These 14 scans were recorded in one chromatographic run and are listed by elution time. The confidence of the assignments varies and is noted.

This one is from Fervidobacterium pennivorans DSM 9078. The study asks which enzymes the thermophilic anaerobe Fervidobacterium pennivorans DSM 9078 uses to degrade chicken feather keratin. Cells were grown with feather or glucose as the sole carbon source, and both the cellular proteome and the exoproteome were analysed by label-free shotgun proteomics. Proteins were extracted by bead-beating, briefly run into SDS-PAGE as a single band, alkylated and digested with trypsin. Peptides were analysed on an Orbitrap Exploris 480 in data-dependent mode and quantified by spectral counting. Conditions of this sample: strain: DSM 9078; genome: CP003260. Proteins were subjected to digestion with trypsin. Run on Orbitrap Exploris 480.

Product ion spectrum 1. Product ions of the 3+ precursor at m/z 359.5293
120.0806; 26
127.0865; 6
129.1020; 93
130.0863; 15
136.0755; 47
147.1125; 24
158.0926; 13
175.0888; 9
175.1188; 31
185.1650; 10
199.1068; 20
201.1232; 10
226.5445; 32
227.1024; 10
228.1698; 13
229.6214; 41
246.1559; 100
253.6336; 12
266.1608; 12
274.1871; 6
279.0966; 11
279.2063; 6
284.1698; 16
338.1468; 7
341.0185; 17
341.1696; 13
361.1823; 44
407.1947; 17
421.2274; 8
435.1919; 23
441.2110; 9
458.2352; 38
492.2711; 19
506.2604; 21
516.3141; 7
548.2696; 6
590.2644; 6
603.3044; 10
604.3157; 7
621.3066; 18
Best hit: VKYDLPDAR (95%)
Mass error: -0.1 ppm; Matched intensity: 48%; Source protein: 2-oxoacid:ferredoxin oxidoreductase, gamma subunit (Ferpe_0302, H9UAA0); Neutral mass: 1075.566 Da
Explained peaks: y2 at 246.1559, immonium Y at 136.0755, y3 at 361.1823, y4++ at 229.6214, y4 at 458.2352, y1 at 175.1188, b4 at 506.2604, internal KYD at 407.1947, y1-NH3 at 158.0926, b2 at 228.1698, b4++ at 253.6336, internal YD at 279.0966, y4-NH3 at 441.2110

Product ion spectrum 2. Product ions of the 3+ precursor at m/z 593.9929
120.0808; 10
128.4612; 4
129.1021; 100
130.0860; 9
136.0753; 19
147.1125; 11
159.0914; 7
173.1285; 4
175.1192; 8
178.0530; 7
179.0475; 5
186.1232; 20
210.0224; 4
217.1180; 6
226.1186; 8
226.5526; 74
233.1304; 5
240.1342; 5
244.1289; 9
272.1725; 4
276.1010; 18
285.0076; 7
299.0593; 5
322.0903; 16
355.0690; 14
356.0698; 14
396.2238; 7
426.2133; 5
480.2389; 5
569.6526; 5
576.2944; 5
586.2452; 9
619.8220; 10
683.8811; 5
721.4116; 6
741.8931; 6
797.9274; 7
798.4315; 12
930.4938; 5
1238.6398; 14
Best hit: GKIDKPYQELKGFEK (98%)
Mass error: +0.1 ppm; Matched intensity: 48%; Source protein: Beta-glucosidase-like glycosyl hydrolase (Ferpe_0440, H9UAN7); Neutral mass: 1778.957 Da
Explained peaks: y1-H2O at 129.1021, b2 at 186.1232, immonium Y at 136.0753, y10 at 1238.6398, y13++ isotope at 798.4315, y1 at 147.1125, immonium F at 120.0808, y10++ at 619.8220, y1-NH3 at 130.0860, y13++ at 797.9274, b4-H2O at 396.2238, y6 at 721.4116, y4 at 480.2389, y11++ at 683.8811, b8 at 930.4938

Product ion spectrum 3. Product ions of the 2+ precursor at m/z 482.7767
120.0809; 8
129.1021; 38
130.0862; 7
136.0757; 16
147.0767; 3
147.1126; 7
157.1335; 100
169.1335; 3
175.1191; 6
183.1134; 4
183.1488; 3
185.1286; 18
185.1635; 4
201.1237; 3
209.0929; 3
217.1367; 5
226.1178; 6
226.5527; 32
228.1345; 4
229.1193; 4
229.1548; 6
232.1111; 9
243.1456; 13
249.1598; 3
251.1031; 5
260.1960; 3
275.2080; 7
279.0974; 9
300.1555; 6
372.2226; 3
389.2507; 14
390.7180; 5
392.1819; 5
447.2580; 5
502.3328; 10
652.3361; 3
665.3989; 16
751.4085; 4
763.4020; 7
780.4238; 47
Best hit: no confident match
Neutral mass: 963.539 Da

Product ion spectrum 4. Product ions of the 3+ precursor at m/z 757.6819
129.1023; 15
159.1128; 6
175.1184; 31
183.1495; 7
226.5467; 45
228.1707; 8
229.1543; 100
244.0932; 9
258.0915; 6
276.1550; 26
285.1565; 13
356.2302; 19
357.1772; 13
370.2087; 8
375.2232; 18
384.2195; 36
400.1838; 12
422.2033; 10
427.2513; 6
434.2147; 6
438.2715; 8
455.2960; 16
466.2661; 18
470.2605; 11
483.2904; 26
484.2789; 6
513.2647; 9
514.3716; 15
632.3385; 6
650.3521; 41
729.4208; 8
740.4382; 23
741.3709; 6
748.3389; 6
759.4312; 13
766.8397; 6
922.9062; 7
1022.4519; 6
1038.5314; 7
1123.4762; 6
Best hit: unidentified
Neutral mass: 2270.024 Da

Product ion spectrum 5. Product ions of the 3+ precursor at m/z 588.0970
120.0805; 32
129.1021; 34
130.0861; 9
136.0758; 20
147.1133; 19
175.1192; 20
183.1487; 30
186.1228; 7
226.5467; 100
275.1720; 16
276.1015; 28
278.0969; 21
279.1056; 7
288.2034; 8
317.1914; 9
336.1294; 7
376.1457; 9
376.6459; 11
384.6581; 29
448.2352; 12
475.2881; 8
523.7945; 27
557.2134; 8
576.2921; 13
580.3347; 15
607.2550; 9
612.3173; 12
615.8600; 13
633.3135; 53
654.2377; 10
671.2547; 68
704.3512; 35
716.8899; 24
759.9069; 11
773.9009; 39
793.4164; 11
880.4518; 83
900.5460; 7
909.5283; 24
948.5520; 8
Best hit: unassigned
Neutral mass: 1761.269 Da

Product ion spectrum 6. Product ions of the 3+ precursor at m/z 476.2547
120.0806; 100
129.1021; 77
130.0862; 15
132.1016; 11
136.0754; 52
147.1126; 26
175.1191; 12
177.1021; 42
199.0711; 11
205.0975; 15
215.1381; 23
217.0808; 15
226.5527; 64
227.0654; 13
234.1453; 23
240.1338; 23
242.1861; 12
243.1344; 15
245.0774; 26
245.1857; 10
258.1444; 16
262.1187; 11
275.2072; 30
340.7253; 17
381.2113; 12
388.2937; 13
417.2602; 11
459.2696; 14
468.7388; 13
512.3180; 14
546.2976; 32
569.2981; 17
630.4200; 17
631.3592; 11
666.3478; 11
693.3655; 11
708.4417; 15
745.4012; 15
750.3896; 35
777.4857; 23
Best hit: IEDEYFEIIKK (95%)
Mass error: +2.2 ppm; Matched intensity: 42%; Source protein: Endoglucanase (Ferpe_1841, H9UEE9); Neutral mass: 1425.742 Da
Explained peaks: immonium F at 120.0806, y1-H2O at 129.1021, immonium Y at 136.0754, y2 at 275.2072, y1 at 147.1126, y6 at 777.4857, a2 at 215.1381, y5 at 630.4200, y1-NH3 at 130.0862, b2 at 243.1344, y3 at 388.2937
Likely co-fragmented peptide: RFIVDNLSTFSK (3+, m/z 476.26): y2 at 234.1453, y3 at 381.2113, b3 at 417.2602, b5 at 631.3592, b6 at 745.4012

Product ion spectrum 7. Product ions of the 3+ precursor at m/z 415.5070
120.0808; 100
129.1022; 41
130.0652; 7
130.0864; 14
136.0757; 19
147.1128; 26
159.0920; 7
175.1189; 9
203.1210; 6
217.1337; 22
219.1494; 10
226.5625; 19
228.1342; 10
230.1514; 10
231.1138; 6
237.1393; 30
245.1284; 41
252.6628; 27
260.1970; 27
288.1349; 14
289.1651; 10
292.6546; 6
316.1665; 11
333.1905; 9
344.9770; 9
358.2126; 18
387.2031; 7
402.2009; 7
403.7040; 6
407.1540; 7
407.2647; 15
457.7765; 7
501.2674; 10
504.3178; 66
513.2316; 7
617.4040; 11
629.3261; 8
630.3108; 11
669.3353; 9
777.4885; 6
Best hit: no peptide assigned
Neutral mass: 1243.499 Da
Several fragments fit a peptide of similar m/z: TKDGVQLPFLK (3+, m/z 415.91): y1 at 147.1128, b2 at 230.1514, y2 at 260.1970, b4 at 402.2009, y3 at 407.2647, b5 at 501.2674, y4 at 504.3178, y5 at 617.4040, b6 at 629.3261

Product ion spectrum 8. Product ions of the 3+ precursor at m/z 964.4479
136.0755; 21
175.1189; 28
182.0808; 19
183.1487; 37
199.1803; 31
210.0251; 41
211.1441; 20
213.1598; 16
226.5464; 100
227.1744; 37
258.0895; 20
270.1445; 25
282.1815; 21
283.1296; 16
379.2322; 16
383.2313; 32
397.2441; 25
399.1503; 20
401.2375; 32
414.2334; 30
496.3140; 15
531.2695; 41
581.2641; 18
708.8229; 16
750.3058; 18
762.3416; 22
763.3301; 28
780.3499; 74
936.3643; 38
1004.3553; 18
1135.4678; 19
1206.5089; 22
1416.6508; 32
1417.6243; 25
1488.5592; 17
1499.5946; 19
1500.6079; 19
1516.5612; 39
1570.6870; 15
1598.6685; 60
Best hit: no reliable match
Neutral mass: 2890.322 Da

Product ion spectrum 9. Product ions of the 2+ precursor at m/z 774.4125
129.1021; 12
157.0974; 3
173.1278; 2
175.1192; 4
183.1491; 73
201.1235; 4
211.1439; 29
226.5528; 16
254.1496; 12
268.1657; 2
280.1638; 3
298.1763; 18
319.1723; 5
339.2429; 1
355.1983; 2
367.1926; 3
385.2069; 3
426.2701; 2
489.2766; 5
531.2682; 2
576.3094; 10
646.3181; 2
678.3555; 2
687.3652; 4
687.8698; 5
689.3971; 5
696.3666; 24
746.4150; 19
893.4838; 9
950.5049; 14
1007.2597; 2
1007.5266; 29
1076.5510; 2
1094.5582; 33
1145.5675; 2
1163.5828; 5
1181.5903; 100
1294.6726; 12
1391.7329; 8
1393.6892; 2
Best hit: (ac)-ANLLQNYKEEKR (40%); else anything else (60%)
Neutral mass: 1546.810 Da
Explained peaks: y8 at 1094.5582, b6 at 696.3666, y5 at 689.3971, b11++ isotope at 687.8698, b11++ at 687.3652, y1 at 175.1192, b6-H2O at 678.3555, y8-H2O at 1076.5510

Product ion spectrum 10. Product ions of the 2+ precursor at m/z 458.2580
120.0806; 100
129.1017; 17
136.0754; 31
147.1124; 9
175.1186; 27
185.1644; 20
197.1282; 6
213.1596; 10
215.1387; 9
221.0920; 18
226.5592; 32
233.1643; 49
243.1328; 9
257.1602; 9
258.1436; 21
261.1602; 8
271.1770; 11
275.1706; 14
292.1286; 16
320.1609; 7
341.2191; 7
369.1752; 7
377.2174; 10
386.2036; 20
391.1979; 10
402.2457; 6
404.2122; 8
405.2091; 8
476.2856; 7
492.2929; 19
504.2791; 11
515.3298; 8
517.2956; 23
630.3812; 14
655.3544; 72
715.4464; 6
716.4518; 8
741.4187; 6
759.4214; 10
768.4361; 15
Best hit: FLYGFLR (70%); else anything else (30%)
Neutral mass: 914.501 Da
Explained peaks: immonium F at 120.0806, y5 at 655.3544, a2 at 233.1643, immonium Y at 136.0754, y1 at 175.1186, y4 at 492.2929, internal YG at 221.0920, y6 at 768.4361, y2-NH3 at 271.1770, b2 at 261.1602

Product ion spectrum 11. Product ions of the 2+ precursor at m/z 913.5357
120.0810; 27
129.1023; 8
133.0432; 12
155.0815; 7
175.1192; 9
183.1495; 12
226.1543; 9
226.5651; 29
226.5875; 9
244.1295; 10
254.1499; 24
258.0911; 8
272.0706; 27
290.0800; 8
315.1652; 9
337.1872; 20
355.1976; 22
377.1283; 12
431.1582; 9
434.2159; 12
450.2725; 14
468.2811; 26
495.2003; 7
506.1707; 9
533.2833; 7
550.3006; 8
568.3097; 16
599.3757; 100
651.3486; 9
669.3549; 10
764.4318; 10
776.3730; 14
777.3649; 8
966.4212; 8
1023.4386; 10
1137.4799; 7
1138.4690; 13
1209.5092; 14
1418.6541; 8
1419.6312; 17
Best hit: no confident match
Neutral mass: 1825.057 Da

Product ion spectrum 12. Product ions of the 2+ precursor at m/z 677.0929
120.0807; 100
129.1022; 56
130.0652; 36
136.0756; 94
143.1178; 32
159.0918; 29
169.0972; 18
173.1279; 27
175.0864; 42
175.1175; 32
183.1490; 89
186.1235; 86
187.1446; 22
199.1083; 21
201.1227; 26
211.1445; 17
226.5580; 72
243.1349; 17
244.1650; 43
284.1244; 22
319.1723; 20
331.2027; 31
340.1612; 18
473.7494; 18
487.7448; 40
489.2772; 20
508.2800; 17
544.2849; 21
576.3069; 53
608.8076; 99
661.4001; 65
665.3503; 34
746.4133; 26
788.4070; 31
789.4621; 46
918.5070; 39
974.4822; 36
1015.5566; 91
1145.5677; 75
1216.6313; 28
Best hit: unidentified
Neutral mass: 1352.171 Da

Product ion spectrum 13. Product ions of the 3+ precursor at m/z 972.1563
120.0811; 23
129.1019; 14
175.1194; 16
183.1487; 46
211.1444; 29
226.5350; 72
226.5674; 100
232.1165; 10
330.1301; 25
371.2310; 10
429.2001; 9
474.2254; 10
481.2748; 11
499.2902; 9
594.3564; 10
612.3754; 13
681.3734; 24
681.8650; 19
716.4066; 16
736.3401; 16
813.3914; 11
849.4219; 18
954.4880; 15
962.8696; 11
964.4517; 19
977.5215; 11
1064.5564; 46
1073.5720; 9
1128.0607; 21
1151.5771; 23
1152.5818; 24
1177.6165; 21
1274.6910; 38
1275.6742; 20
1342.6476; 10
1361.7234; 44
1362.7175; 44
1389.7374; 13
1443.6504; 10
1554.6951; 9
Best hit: no confident match
Neutral mass: 2913.447 Da

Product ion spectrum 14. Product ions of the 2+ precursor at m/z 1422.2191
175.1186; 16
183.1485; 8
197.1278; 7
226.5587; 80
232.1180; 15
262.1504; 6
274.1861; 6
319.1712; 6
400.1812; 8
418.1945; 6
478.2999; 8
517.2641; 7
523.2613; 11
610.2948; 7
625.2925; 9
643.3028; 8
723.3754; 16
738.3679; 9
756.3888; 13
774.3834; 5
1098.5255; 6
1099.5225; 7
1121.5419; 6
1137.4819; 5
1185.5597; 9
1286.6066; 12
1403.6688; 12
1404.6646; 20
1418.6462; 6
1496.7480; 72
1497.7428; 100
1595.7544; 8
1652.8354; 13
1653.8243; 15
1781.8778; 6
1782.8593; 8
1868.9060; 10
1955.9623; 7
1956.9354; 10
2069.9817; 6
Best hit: unidentified
Neutral mass: 2842.424 Da